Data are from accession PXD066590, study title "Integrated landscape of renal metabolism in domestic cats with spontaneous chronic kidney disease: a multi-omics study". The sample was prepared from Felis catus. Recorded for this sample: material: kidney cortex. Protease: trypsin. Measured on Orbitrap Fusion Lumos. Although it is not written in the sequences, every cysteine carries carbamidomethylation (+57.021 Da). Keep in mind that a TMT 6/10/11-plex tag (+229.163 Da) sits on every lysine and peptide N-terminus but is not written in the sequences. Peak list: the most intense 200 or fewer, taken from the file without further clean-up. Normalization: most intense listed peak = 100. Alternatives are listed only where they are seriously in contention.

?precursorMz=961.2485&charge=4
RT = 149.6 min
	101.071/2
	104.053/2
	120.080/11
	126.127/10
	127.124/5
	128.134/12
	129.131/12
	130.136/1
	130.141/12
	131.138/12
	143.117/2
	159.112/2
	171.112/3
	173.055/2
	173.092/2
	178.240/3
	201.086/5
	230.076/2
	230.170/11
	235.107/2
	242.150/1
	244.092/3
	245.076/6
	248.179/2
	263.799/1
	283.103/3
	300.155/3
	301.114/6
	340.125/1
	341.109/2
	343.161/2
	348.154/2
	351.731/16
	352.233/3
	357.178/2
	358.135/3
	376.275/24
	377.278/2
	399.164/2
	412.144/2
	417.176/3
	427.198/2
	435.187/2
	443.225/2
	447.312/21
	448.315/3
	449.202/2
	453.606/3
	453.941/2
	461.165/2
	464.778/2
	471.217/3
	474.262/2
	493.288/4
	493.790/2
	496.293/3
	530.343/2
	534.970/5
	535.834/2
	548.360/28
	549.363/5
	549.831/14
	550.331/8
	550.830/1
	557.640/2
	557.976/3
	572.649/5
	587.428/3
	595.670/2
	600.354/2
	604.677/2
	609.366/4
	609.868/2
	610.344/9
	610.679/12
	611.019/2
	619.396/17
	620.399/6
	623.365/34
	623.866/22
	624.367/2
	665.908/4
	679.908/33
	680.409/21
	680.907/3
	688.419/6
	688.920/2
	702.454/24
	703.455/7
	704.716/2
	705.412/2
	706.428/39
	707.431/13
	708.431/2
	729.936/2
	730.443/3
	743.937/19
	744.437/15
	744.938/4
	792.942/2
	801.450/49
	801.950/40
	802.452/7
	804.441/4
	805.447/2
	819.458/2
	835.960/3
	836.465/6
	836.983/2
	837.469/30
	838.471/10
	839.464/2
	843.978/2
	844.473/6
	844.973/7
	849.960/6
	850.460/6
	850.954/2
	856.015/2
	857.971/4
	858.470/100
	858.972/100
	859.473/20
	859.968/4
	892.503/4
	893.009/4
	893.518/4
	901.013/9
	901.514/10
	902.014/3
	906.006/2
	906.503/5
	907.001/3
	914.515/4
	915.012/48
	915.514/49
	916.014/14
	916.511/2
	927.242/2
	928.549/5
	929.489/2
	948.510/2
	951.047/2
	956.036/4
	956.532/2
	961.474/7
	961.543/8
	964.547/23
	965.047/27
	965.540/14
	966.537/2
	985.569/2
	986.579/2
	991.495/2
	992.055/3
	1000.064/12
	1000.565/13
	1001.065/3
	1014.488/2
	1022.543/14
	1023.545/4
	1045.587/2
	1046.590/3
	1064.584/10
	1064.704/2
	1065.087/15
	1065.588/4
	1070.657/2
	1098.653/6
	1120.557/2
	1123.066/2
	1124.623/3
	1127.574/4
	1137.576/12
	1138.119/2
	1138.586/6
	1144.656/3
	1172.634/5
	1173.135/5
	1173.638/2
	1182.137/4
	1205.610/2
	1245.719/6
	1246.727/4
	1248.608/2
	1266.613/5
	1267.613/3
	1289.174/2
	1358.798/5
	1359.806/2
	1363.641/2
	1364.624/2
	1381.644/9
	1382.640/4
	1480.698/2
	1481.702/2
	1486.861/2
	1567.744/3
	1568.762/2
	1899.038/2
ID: KDPEGLFLQDNIVAEFSVDEN[Deamidated]GQMSATAK (0.99)
PTMs: deamidation on N21; Chemical formula: C160[13C]12H272N37[15N]3O56S; Calculated mass: 3840.9700 Da; Backbone bonds with an ion: 25 of 28; Protein: Retinol binding protein 4 (RBP4, M5AXY1); Taxon: Felis catus
Ions assigned:
ion	m/z
immonium Q	101.071
immonium M	104.053
immonium F	120.080
reporter ion	126.127
reporter ion	127.124
reporter ion	128.134
reporter ion	129.131
reporter ion	130.136
reporter ion	130.141
reporter ion	131.138
internal GL-CO	143.117
internal GL	171.112
internal N[Deamidated]G	173.055
internal AT	173.092
internal AE	201.086
internal DN	230.076
intact tag	230.170
internal FS	235.107
internal LQ	242.150
internal QD	244.092
internal DE	245.076
internal EGL	300.155
internal N[Deamidated]GQ	301.114
internal DNI	343.161
internal AEF	348.154
b2++	351.731
b2++ 13C	352.233
internal LQD	357.178
internal QDN	358.135
y1	376.275
y1 13C	377.278
internal AEFS	435.187
y2	447.312
y2 13C	448.315
internal FSVD	449.202
b4++	464.778
internal LQDN	471.217
y7-H2O++	474.262
b5++	493.288
b5++ 13C	493.790
y3-H2O	530.343
y3	548.360
y3 13C	549.363
b6++	549.831
b6++ 13C	550.331
b6++ 13C2	550.830
b1	587.428
y4	619.396
y4 13C	620.399
b7++	623.365
b7++ 13C	623.866
b7++ 13C2	624.367
b8++	679.908
b8++ 13C	680.409
b8++ 13C2	680.907
y5-H2O	688.419
b2	702.454
b2 13C	703.455
y5	706.428
y5 13C	707.431
y5 13C2	708.431
b9++	743.937
b9++ 13C	744.437
b9++ 13C2	744.938
b10-NH3++	792.942
b10++	801.450
b10++ 13C	801.950
b10++ 13C2	802.452
y6-H2O	819.458
y6	837.469
y6 13C	838.471
b11-NH3++	849.960
b11-NH3++ 13C	850.460
b11-NH3++ 13C2	850.954
b11++	858.470
b11++ 13C	858.972
b11++ 13C2	859.473
b11++ 13C3	859.968
b12-H2O++	906.006
b12-NH3++	906.503
b12-NH3++ 13C	907.001
b12++	915.012
b12++ 13C	915.514
b12++ 13C2	916.014
b12++ 13C3	916.511
b4	928.549
b13-NH3++	956.036
b13-NH3++ 13C	956.532
b13++	964.547
b13++ 13C	965.047
b13++ 13C2	965.540
b5	985.569
b14++	1000.064
b14++ 13C	1000.565
b14++ 13C2	1001.065
y8	1022.543
y8 13C	1023.545
b15++	1064.584
b15++ 13C	1065.087
b15++ 13C2	1065.588
a6	1070.657
b6	1098.653
y9-NH3	1120.557
y9	1137.576
b16++	1138.119
y9 13C	1138.586
b17-H2O++	1172.634
b17-H2O++ 13C	1173.135
b17-H2O++ 13C2	1173.638
b7	1245.719
b7 13C	1246.727
y10-H2O	1248.608
y10	1266.613
y10 13C	1267.613
b8	1358.798
b8 13C	1359.806
y11-H2O	1363.641
y11-NH3	1364.624
y11	1381.644
y11 13C	1382.640
b9	1486.861
y13	1567.744